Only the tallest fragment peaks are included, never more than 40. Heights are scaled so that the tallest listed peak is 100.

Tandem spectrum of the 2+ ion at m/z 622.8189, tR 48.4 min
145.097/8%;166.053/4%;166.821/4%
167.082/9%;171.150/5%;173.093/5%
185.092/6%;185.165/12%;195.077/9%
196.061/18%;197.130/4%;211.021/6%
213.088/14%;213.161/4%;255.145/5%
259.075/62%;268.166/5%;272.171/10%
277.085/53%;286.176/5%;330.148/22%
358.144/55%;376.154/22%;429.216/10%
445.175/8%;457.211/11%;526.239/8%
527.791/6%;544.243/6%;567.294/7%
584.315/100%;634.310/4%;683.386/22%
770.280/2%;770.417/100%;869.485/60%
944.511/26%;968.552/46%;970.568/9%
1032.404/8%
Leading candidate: EM[Oxidation]VVSVPTNPR
Confidence: 0.99
Modified residues: oxidation on M2; Calculated mass: 1243.6231 Da; Precursor mass error: +0.1 ppm; Share of listed intensity explained: 75%; Cleavages seen: 6 of 10; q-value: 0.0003; Protein: Cystatin domain-containing protein (RvY_12169-1, A0A1D1VIN7); Residues: 90-100; Species: Ramazzottius varieornatus; Neutral mass: 1243.623 Da; Stretches of unproven order: E1-M2, P7-N9, P10-R11
Ion assignments:
145.097/8% = none;166.053/4% = none;166.821/4% = none
167.082/9% = none;171.150/5% = none;173.093/5% = none
185.092/6% = none;185.165/12% = none;195.077/9% = none
196.061/18% = none;197.130/4% = internal VP;211.021/6% = none
213.088/14% = b2-CH4SO;213.161/4% = none;255.145/5% = y2-NH3
259.075/62% = b2-H2O;268.166/5% = internal VVS-H2O;272.171/10% = y2
277.085/53% = b2;286.176/5% = internal VVS;330.148/22% = none
358.144/55% = b3-H2O;376.154/22% = b3;429.216/10% = none
445.175/8% = none;457.211/11% = b4-H2O;526.239/8% = none
527.791/6% = none;544.243/6% = b5-H2O;567.294/7% = y5-NH3
584.315/100% = y5;634.310/4% = none;683.386/22% = y6
770.280/2% = none;770.417/100% = y7;869.485/60% = y8
944.511/26% = none;968.552/46% = y9;970.568/9% = none
1032.404/8% = none

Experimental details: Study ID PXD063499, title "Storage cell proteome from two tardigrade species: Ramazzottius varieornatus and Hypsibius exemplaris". Species listed for the study: Ramazzottius varieornatus and Hypsibius exemplaris. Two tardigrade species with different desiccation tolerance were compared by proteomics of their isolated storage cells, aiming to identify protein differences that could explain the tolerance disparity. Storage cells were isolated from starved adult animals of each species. Recorded for this sample: material: storage cells; treatment: starved 48 h. The peptides result from digestion with trypsin. Note that the data were acquired on Orbitrap Exploris 480 with HCD fragmentation.